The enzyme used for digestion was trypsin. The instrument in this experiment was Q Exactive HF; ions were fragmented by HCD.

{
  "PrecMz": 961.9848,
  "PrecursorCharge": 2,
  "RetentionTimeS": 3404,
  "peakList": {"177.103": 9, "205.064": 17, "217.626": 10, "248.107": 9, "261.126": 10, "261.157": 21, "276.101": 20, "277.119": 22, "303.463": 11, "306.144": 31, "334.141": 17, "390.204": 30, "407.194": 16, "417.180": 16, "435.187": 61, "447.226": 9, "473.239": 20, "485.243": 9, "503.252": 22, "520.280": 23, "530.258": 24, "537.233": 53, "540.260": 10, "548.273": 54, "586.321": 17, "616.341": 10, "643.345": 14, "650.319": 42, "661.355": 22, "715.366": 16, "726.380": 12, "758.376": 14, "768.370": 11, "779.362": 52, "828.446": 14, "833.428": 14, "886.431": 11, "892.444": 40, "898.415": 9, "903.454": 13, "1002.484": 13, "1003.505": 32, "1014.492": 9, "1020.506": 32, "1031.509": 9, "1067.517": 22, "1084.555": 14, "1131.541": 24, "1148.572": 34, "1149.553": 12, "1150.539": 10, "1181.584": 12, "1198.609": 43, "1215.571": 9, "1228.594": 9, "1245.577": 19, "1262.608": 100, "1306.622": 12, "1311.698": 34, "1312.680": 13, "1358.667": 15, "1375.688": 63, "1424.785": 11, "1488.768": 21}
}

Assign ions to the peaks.
ion	m/z
internal IM[Oxidation]	261.126
y2	261.157
internal FE	277.119
b3	306.144
internal GFE	334.141
y3	390.204
a4	407.194
b4-H2O	417.180
b4	435.187
internal GFEL	447.226
internal LEIM[Oxidation]	503.252
a5	520.280
b5-H2O	530.258
y4	537.233
b5	548.273
y5-CH4SO	586.321
b6-H2O	643.345
y5	650.319
b6	661.355
y6-CH4SO	715.366
b7-NH3	758.376
y6	779.362
y7-CH4SO	828.446
b8-NH3	886.431
y7	892.444
b8	903.454
y8-H2O	1002.484
b9-NH3	1014.492
y8	1020.506
b9	1031.509
y9-NH3	1131.541
y9	1148.572
y10-CH4SO	1198.609
y10-NH3	1245.577
y10	1262.608
y11-CH4SO	1311.698
y11-NH3	1358.667
y11	1375.688
y12	1488.768

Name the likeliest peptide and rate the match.
- TGFELLNQQLEIM[Oxidation]ENK - near certain

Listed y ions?
y2, y3, y4, y5, y6, y7, y8, y9, y10, y11 and y12.